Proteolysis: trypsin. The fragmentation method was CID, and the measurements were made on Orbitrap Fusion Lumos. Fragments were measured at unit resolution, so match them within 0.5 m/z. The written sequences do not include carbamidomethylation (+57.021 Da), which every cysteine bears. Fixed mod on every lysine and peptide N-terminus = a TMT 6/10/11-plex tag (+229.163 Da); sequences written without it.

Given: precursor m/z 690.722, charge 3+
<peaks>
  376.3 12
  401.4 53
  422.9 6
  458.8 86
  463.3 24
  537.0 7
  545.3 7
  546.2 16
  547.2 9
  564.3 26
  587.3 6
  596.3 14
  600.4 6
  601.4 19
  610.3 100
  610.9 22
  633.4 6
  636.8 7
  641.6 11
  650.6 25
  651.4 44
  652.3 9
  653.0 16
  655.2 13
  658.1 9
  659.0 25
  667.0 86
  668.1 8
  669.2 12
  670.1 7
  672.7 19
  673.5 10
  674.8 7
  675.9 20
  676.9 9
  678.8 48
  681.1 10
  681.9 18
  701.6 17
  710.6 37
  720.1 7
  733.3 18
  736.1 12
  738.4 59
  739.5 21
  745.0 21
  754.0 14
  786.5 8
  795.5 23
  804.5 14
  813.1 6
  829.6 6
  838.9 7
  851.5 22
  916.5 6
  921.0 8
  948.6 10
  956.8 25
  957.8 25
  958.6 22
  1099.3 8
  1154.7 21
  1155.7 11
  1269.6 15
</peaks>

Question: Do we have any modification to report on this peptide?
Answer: Modifications to report: none.

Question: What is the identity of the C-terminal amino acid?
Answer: The residue is lysine (K).

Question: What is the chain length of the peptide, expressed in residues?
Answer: 13 residues in total.

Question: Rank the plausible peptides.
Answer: {"KVDDSSELSSTSK": 0.99}

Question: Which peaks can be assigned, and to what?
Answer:
- 610.3: b7^2
- 667.0: b8^2
- 458.8: b4^2
- 738.4: y5
- 401.4: b3^2
- 651.4: y4
- 710.6: b9^2
- 564.3: y3
- 463.3: y2
- 795.5: b11-H2O^2
- 851.5: y6
- 745.0: b10-H2O^2
- 739.5: y5 iso1
- 1154.7: y9
- 601.4: b7-H2O^2
- 701.6: b9-H2O^2
- 1269.6: y10
- 804.5: b11^2
- 754.0: b10^2
- 376.3: y1
- 1155.7: y9 iso1
- 652.3: y4 iso1
- 658.1: b8-H2O^2
- 537.0: b6-H2O^2
- 838.9: b12-H2O^2
- 633.4: y4-H2O
- 916.5: b4
- 587.3: b1